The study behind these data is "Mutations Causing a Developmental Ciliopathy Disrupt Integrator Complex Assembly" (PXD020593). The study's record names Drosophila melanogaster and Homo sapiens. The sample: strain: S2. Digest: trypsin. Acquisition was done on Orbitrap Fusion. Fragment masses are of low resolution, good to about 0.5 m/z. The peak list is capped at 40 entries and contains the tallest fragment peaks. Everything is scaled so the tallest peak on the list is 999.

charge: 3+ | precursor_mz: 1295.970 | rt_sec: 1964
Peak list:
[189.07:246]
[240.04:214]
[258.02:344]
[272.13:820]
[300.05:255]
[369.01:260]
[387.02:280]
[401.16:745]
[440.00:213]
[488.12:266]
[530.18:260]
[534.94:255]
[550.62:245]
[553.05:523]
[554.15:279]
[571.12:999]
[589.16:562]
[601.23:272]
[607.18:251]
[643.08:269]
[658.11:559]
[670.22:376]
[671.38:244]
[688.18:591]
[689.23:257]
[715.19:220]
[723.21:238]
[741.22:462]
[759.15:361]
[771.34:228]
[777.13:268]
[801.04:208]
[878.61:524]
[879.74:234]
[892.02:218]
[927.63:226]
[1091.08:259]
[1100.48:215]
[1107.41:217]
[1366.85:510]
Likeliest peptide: STSETTVASYQPFSSTQNDVAQETIISEIIKEEPR (90%)
Mods: none
Formula: C166H265N43O64
Calculated monoisotopic mass: 3884.8804 Da
Explained intensity: 45%
Backbone bonds with an ion: 10 of 34
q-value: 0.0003
Protein match: Negative elongation factor E (Nelf-E, P92204)
Location: 95-129
Neutral mass: 3884.888 Da
Matched peaks:
272.13,y2
401.16,y3
688.18,b7-H2O
589.16,b6-H2O
658.11,y5
878.61,y15(2+)
258.02,b3-H2O
387.02,b4-H2O
488.12,b5-H2O
530.18,y4
689.23,b7-H2O M+1
607.18,b6
189.07,b2
771.34,y6
1100.48,y9
801.04,y21(3+)